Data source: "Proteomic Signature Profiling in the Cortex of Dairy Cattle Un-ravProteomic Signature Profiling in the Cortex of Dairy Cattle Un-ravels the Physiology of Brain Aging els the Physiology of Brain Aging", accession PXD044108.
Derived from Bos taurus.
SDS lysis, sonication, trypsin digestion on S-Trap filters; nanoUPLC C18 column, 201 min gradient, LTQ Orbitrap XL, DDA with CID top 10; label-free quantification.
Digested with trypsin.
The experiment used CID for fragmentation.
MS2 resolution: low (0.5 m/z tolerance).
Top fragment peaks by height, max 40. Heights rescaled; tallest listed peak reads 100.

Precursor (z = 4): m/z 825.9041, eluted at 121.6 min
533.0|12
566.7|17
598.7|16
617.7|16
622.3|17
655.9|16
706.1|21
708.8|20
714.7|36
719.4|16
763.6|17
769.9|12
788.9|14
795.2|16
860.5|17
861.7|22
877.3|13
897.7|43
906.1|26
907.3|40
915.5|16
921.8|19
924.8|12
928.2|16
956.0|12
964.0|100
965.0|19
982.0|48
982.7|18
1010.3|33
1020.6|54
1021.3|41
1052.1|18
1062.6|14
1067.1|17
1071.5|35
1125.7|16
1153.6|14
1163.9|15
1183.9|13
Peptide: LC[Carbamidomethyl]DKTTPTGWTLDQC[Carbamidomethyl]IQTGVDNPGHPFIK with an M+1 precursor (30%); LC[Carbamidomethyl]DKTTPTGWTLDQC[Carbamidomethyl]IQTGVDN[Deamidated]PGHPFIK (25%); LC[Carbamidomethyl]DKTTPTGWTLDQC[Carbamidomethyl]IQ[Deamidated]TGVDNPGHPFIK (20%); LC[Carbamidomethyl]DKTTPTGWTLDQ[Deamidated]C[Carbamidomethyl]IQTGVDNPGHPFIK (15%); another sequence or form (10%)
Observed mass: 3299.587 Da (M+1 peak)
Peak annotations for the leading candidate:
906.1: y16++
964.0: y17++
1163.9: y20++
719.4: b6+
1010.3: b17++
795.2: y21+++ or y7+